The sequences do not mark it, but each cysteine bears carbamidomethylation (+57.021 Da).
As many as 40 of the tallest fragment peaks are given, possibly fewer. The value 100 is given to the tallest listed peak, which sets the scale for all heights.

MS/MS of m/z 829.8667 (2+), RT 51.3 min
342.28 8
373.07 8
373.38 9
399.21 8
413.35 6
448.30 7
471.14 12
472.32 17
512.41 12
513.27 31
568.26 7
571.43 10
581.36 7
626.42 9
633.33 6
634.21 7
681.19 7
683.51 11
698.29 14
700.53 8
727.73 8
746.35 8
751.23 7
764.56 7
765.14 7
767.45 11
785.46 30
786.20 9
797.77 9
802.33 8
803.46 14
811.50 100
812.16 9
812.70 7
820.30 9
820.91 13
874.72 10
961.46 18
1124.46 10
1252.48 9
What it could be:
#1 M(ox)GDSGAYSAGINAATEK: 99%
Formula: C67H107N19O28S
Calculated mass: 1657.7254 Da
Mass error: -3.9 ppm
Intensity explained: 36%
Cleavages seen: 9 of 16
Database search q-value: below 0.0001
Taxon: Prymnesium parvum
Precursor neutral mass: 1657.719 Da
Stretches of unproven order: M1-G2, D3-S4, G5-A6, N12-A13, A14-K17
Fragment ions: 448.30 y4+, 633.33 y6+, 746.35 y7+, 803.46 y8+, 874.72 y9+, 961.46 y10+, 1124.46 y11+, 1252.48 y13+, 727.73 y15++, 698.29 b7+, 472.32 y10-H2O++, 681.19 b7-NH3+, 767.45 b8-H2O+, 785.46 b8+ or y8-H2O+, 820.91 precursor-H2O++

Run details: Sampled organism(s): Prymnesium parvum. Sample conditions: strain: 12B1; material: lyophilized cell pellet; extract: tryptic peptides (urea/SDS lysate). The protein sample was treated with trypsin for digestion. Spectra were recorded on Orbitrap Fusion using CID fragmentation. Fragment tolerance: 0.5 m/z.